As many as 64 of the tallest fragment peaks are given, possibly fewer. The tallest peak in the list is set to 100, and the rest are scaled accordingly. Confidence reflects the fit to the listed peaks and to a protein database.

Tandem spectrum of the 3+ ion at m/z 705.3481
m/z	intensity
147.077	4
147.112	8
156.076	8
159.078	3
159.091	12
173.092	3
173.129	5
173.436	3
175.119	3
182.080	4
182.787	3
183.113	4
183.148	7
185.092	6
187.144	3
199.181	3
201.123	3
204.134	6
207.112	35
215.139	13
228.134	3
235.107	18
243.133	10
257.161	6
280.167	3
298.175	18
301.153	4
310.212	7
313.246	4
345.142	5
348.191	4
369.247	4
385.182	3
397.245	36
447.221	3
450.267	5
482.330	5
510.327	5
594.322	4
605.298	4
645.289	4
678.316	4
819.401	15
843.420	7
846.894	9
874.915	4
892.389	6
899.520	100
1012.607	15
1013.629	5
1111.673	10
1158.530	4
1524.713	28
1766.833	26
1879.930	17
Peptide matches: {"SFIEISDDKED[Carbamidomethyl]AINYLGK": "10%", "SFIEISDDKE[Carbamidomethyl]DAINYLGK": "10%", "SFIEISD[Carbamidomethyl]DKEDAINYLGK": "5%", "SFIEISDD[Carbamidomethyl]KEDAINYLGK": "5%"}
The peaks do not settle the modification site.
Precursor neutral mass: 2113.022 Da
Fragment annotation under the best match: y1 = 147.11, y2 = 204.13, a2 = 207.11, b2 = 235.11, b3 = 348.19, y5 = 594.32, y14 2+ = 819.40, y15-H2O 2+ = 874.92, y13 = 1524.71, y15 = 1766.83, y16 = 1879.93

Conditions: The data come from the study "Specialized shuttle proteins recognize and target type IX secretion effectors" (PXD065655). Species sampled: Flavobacterium johnsoniae. Sample conditions: strain: CJ1827 (streptomycin-resistant derivative of ATCC 17061); material: cell lysate; medium: Casitone Yeast Extract (CYE); extract: anti-GFP co-immunoprecipitation after DSSO cross-linking. The protease used was trypsin. Mass spectrometer used: Q Exactive Plus. Processing: isotope clusters collapsed and converted to charge 1; other peaks left as measured.